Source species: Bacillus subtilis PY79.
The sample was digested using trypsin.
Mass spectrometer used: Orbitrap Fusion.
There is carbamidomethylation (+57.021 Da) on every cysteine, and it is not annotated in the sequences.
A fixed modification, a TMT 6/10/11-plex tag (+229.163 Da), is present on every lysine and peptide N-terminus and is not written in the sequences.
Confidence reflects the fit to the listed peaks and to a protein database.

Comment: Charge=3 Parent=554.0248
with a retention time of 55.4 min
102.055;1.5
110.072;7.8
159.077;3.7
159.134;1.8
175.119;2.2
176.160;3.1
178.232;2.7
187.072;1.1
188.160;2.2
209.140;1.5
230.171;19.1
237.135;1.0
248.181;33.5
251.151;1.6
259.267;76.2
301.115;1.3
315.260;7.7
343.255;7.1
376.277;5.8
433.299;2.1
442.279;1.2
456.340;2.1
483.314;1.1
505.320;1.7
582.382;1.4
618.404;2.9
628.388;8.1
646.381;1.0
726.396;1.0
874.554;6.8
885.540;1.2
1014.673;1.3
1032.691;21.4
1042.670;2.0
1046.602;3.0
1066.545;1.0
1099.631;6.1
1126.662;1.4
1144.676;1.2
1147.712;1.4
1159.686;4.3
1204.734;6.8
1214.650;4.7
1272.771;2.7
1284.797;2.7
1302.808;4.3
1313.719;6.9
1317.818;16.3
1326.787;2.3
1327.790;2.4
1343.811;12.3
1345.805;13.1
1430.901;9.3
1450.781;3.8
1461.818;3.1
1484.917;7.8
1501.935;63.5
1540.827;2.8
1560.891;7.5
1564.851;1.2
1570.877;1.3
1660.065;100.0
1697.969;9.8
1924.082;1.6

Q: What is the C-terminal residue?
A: That is lysine (K).

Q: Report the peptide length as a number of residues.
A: Residues: 9.

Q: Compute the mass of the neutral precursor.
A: Evaluating 3 × (m/z − 1.00728) gives 1659.053 Da.

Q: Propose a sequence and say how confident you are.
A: ILGN(+0.98)GKLEK [0.99]

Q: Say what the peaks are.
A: y1 (376.277), y2 (505.320), y3 (618.404), y5 (1032.691), y6 (1147.712), y7 (1204.734), y8 (1317.818), b1 (343.255), b2 (456.340), b4 (628.388), b6 (1042.670), b8 (1284.797), y5-H2O (1014.673), a1 (315.260), prec (1660.065), immonium E (102.055), tag ion (230.171)

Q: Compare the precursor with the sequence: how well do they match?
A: Using the theoretical m/z of 554.0253, one obtains an error of -0.8 ppm.